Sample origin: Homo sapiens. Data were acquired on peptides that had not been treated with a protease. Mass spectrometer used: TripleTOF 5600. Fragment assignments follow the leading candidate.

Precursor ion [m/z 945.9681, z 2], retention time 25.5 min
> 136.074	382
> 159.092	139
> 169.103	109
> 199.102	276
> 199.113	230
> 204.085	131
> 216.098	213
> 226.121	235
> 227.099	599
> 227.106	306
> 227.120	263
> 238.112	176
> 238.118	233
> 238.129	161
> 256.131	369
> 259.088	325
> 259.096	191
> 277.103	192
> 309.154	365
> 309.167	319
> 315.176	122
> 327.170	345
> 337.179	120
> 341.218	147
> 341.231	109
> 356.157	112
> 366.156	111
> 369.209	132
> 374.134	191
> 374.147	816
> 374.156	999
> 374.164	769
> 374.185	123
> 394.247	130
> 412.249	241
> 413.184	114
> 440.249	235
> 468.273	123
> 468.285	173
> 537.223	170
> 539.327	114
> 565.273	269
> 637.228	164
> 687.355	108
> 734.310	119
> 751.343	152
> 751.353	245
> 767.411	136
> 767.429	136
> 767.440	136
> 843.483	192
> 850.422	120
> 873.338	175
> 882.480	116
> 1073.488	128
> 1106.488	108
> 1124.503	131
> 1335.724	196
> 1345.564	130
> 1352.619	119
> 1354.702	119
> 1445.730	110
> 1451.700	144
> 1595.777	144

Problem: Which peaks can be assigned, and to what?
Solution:
136.074 → imm. Y
159.092 → imm. W
169.103 → b2
226.121 → b3
238.118 → internal PGT-H2O
256.131 → internal PGT
259.096 → y2-H2O
277.103 → y2
309.154 → b4-H2O
327.170 → b4
356.157 → y3-H2O
374.156 → y3
440.249 → b5
468.285 → internal PGTIV
537.223 → y4
539.327 → b6
767.429 → b8
1106.488 → y9-H2O
1124.503 → y9
1352.619 → y11
1354.702 → b13
1451.700 → y12

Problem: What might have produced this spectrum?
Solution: APGTIVEVWKDSAYPEE
ID confidence: 99%